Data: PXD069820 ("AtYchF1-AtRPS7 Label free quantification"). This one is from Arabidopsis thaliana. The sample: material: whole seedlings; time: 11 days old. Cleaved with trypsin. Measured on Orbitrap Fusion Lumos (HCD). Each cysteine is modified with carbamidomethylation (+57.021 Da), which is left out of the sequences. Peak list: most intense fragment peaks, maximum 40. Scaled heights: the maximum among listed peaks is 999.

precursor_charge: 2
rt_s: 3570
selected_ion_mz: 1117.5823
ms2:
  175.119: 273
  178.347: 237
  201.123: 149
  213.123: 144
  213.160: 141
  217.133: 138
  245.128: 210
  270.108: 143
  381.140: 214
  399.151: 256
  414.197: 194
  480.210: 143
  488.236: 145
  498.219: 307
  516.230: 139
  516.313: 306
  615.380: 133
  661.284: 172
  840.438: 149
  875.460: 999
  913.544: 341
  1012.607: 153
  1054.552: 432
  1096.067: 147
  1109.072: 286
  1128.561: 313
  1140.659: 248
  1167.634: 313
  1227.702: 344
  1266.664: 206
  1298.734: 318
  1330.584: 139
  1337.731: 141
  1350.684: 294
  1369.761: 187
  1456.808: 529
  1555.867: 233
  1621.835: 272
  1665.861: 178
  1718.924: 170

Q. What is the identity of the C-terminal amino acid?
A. Lysine, symbol K.

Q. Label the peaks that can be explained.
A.
y_5	516.31
y_6 +V	615.38
y_9 +GQL	913.54
y_10 +V	1012.61
y_12 +GA	1140.66
y_13 +S	1227.70
y_14 +A	1298.73
y_15 +A	1369.76
y_16 +S	1456.81
y_17 +V	1555.87
y_18 +Y	1718.92
b_5	516.23
y_2-NH3	201.12
b_4-H2O	399.15
b_5-H2O	498.22
b_6-H2O	661.28
a_5	488.24
precursor-NH3(2+)	1109.07
int. LV	213.16

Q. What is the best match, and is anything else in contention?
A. EGETVYVSAASGAVGQLVGQLAK
Match confidence: 90%
Other possibilities: none close

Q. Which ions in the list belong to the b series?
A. b5.

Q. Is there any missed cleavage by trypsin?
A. Zero.

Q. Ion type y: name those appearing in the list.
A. y5, y6, y9, y10, y12, y13, y14, y15, y16, y17 and y18.